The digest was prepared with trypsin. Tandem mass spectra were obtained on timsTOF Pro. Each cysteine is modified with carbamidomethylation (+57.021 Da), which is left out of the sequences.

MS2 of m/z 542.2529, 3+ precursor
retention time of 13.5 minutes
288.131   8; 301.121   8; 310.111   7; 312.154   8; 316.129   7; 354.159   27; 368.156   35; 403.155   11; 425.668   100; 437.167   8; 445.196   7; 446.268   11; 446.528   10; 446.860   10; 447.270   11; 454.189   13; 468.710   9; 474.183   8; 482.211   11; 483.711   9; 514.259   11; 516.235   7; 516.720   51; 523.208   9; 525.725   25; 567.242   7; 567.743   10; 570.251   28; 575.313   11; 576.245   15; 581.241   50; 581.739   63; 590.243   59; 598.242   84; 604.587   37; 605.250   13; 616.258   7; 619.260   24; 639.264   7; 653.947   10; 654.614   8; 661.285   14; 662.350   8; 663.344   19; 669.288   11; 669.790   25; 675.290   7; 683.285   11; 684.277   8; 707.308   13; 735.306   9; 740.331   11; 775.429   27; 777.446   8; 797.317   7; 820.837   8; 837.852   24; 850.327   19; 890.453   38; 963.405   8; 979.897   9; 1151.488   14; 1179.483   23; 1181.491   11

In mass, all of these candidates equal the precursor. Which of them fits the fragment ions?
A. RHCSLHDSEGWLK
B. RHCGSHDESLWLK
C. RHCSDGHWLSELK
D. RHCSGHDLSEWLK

D, which is RHCSGHDLSEWLK. b and y ions that find a matching peak: 5 for A, 13 for B, 5 for C and 18 for D.

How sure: 99%
Explained peaks: 310.111 int. GHD, 368.156 b6++, 403.155 int. SEW, 425.668 b7++, 437.167 b3-NH3, 446.268 y3, 454.189 b3, 482.211 b8++, 514.259 y8++, 516.720 b9-H2O++, 523.208 b4-H2O, 525.725 b9++, 570.251 a5, 575.313 y4, 581.241 b10-H2O++, 581.739 b10-NH3++, 590.243 b10++, 598.242 b5, 662.350 y5, 683.285 b11++, 707.308 a6, 735.306 b6, 775.429 y6, 850.327 b7, 890.453 y7, 963.405 b8, 1151.488 a10, 1179.483 b10